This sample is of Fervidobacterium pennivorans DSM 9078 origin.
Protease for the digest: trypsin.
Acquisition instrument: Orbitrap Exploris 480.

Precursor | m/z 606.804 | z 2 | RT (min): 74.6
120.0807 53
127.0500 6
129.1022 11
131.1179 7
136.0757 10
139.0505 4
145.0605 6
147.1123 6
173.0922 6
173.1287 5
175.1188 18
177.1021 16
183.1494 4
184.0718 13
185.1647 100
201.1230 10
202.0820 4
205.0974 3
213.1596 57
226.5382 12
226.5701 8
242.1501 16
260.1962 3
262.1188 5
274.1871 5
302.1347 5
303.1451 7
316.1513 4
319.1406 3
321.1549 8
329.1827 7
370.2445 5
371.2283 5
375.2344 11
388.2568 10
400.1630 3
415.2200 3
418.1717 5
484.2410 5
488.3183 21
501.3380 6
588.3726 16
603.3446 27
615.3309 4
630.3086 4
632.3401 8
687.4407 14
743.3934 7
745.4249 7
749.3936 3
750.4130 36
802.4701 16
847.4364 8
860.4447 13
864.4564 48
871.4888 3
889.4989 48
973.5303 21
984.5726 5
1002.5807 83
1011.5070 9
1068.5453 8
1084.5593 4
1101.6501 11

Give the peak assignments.
Imm-F 120.0807
y7 864.4564
y6 750.4130
y5 603.3446
y4 488.3183
y1 175.1188
b3-H2O 184.0718
y3 375.2344
y9 1068.5453
y7-NH3 847.4364
b2 145.0605
b2-H2O 127.0500
y2 274.1871
b3 202.0820
GFN internal 319.1406

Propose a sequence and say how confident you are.
GSGFNFDLTVR (confidence 99%)